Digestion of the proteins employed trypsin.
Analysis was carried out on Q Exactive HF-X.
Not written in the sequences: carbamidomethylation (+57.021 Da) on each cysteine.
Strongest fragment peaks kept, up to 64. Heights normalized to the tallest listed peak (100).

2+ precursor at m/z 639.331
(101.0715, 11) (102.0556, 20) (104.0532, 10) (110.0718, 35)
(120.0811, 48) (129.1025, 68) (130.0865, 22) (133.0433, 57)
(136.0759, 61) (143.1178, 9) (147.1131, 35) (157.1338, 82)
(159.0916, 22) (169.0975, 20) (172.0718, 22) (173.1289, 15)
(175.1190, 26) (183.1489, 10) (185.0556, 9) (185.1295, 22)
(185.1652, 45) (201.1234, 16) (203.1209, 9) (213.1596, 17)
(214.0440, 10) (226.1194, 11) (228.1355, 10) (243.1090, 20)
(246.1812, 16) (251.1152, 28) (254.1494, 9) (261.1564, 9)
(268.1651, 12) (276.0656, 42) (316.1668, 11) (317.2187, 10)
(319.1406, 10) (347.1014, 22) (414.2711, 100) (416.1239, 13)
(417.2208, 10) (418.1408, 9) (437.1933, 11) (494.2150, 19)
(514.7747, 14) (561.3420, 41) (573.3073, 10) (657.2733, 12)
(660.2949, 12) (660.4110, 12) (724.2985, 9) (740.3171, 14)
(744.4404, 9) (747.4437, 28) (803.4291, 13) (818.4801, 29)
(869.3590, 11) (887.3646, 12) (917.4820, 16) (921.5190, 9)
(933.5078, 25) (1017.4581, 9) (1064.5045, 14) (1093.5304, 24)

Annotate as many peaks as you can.
147.11 y1 +K
246.18 y2 +V
317.22 y3 +A
414.27 y4 +P
561.34 y5 +F
660.41 y6 +V
747.44 y7 +S
818.48 y8 +A
933.51 y9 +D
1093.53 y10 +C
185.13 b2 +AI
129.10 y1-H2O
130.09 y1-NH3
157.13 a2
268.17 internal PAV
316.17 internal FPA
347.10 internal CDA
120.08 F immonium
133.04 C(cam) immonium

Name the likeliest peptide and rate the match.
AICDASVFPAVK (0.99)

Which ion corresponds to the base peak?
That peak, m/z 414.2711, is y4: the last 4 residues (PAVK), charge 1+.

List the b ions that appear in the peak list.
b2.

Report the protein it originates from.
Tubulin polymerization-promoting protein family member 3 (DPMN_035442, A0A9D4M7A8, Dreissena polymorpha), residues 53 to 64; number of other genes with the same peptide: 1.